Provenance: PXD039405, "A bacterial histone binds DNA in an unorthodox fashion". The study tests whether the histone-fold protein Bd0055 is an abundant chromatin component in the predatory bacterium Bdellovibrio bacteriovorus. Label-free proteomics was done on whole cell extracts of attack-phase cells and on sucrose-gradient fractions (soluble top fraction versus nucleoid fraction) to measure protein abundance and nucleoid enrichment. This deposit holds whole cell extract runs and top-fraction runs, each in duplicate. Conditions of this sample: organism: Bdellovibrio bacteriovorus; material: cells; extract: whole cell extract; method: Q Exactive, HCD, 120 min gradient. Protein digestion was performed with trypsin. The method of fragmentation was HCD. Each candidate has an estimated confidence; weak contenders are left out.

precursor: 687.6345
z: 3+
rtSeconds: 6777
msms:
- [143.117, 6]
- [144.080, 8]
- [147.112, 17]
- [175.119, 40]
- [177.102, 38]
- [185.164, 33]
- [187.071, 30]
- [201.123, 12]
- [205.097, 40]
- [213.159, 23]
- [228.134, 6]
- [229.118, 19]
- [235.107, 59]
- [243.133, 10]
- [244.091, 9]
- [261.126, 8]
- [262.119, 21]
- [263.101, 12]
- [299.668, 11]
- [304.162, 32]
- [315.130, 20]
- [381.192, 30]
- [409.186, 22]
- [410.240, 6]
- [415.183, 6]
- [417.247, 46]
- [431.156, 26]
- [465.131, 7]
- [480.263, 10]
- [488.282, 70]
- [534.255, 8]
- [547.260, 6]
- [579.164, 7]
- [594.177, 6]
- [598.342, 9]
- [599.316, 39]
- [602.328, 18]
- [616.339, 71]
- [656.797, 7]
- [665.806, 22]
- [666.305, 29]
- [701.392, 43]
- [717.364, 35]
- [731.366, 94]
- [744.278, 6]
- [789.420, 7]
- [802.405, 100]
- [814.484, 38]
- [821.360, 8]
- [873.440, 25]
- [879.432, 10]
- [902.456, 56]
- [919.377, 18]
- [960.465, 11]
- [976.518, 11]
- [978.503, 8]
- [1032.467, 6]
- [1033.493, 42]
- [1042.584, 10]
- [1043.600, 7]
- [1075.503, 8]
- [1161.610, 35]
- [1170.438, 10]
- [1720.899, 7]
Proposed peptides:
* GFGFVEM(+15.99)SDDSAADQAIER, probability 0.99
Elemental formula: C86H129N23O34S
Theoretical neutral mass: 2059.8793 Da
Error: +1.1 ppm
Protein match: RNA-binding protein (B9G79_16620, A0A1Z3NCC2)
Protein positions: 45-63
Taxon: Bdellovibrio bacteriovorus
Order not fixed by the main ion series: G1-F2, V5-D9
Ions assigned:
175.119: y1
177.102: a2
187.071: AD internal
201.123: VE-CO internal
205.097: b2
229.118: VE internal
243.133: IE internal
244.091: DQ internal
262.119: b3
299.668: y5-H2O²⁺
304.162: y2
315.130: ADQ internal
381.192: a4
409.186: b4
417.247: y3
465.131: M(+15.99)SDD internal
488.282: y4
599.316: y5-NH3
616.339: y5
666.305: precursor-CH4SO³⁺
731.366: y6
802.405: y7
873.440: y8
960.465: y9
1075.503: y10
1170.438: b11-H2O